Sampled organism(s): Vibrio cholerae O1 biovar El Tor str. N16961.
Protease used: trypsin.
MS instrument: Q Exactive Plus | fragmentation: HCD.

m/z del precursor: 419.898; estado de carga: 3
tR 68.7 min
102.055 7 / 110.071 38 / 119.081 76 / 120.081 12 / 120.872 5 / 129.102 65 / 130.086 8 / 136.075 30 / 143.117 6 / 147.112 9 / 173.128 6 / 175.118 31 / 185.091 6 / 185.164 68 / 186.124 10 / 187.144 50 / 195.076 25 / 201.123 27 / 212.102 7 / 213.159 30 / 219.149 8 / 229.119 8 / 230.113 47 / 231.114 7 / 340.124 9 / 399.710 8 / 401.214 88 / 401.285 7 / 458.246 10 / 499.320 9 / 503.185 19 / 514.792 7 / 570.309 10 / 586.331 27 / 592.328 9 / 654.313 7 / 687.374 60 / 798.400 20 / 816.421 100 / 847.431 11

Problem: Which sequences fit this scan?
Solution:
1. TQLVETGKPER (0.99)

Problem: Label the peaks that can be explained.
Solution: 102.055 -> imm E; 175.118 -> y1; 185.164 -> LV-CO internal; 186.124 -> GK internal; 201.123 -> VE-CO internal; 212.102 -> b2-H2O; 213.159 -> LV internal; 229.119 -> VE internal; 230.113 -> b2; 399.710 -> y7-H2O(2+); 401.214 -> y3; 458.246 -> y8(2+); 514.792 -> y9(2+); 570.309 -> y10-NH3(2+); 586.331 -> y5; 687.374 -> y6; 798.400 -> y7-H2O; 816.421 -> y7

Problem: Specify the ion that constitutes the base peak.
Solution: The ion y7 accounts for m/z 816.421: the last 7 residues (ETGKPER), charge 1+.